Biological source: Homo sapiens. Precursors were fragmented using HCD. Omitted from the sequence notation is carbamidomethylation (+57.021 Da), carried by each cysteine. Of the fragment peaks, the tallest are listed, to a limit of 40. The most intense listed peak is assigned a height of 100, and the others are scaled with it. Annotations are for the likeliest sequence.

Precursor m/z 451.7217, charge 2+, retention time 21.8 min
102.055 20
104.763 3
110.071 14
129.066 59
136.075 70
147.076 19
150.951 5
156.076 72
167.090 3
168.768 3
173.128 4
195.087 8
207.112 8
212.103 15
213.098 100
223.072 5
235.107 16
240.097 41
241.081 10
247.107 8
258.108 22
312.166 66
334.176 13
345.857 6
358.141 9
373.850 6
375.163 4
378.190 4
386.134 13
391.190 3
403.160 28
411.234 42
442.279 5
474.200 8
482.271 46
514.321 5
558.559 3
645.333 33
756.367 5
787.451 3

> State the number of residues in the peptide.
It has 8 residues.

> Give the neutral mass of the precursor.
901.429 Da, calculated as (m/z − 1.00728) × 2.

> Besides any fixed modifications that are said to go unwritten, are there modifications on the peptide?
The answer is no.

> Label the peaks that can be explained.
156.076 y1 +H, 213.098 y2 +G, 312.166 y3 +V, 411.234 y4 +V, 482.271 y5 +A, 645.333 y6 +Y, 258.108 b2 +EQ, 195.087 y2-H2O, 756.367 y7-NH3, 240.097 b2-H2O, 241.081 b2-NH3, 403.160 b3-H2O, 474.200 b4-H2O, 102.055 a1, 207.112 YA-CO internal, 235.107 YA internal, 334.176 YAV internal, 110.071 immonium H, 136.075 immonium Y

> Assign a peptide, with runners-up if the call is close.
1. EQYAVVGH (confidence 0.99)

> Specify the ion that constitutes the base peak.
The signal at m/z 213.098 corresponds to y2, namely the last 2 residues (GH), charge 1+.